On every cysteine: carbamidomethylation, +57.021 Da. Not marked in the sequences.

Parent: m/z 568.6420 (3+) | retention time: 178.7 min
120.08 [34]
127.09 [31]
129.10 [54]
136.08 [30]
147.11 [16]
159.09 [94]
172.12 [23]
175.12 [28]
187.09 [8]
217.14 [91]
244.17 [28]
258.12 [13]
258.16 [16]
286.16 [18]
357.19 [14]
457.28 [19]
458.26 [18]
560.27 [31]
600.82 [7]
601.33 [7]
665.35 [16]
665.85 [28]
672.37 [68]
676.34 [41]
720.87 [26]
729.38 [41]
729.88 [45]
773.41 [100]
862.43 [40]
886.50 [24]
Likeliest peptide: VWAYLGQLTSQGGPVK (90%)
Modified residues: none
Elemental formula: C79H122N20O22
Share of listed intensity explained: 49%
Cleavages seen: 7 of 15
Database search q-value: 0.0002
Source protein: N-succinylarginine dihydrolase (astB, Q88EI5)
Assignments: 773.41 y8; 159.09 imm. W; 672.37 y7; 129.10 y1-H2O; 136.08 imm. Y; 665.85 y13-NH3²⁺; 886.50 y9; 457.28 y5; 286.16 b2; 147.11 y1; 258.16 a2; 357.19 b3; 258.12 int(WA)

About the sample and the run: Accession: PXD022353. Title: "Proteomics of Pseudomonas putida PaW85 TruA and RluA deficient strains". The sample was prepared from Pseudomonas putida KT2440. Sample conditions: strain: PaW85 (KT2440 isogenic); material: whole cells; genotype: truA deletion; medium: M9 glucose + casamino acids; time: mid-log phase. Proteins were digested with trypsin. The instrument was LTQ Orbitrap XL.